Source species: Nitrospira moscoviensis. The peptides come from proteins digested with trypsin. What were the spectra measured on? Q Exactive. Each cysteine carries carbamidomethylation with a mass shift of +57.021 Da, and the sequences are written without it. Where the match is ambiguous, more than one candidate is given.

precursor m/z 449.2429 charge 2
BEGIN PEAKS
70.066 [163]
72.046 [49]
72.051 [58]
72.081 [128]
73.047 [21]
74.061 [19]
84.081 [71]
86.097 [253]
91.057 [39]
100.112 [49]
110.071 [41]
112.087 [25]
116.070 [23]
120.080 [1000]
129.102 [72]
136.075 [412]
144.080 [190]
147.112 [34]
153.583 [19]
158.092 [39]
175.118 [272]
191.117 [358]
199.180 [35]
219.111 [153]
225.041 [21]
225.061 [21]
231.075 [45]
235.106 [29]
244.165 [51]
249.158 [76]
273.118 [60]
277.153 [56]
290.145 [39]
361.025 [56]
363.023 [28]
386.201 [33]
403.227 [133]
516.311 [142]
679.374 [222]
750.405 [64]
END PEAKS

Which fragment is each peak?
- 86.097: Imm-L/I
- 112.087: Imm-R-NH3
- 120.080: Imm-F
- 136.075: Imm-Y
- 158.092: y1-NH3
- 175.118: y1
- 191.117: a2
- 219.111: b2
- 235.106: internal AY
- 249.158: internal YL-CO
- 273.118: y2-NH3
- 277.153: internal YL
- 290.145: y2
- 386.201: y3-NH3
- 403.227: y3
- 516.311: y4
- 679.374: y5
- 750.405: y6

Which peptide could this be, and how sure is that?
FAYLIDR (prob. 99%)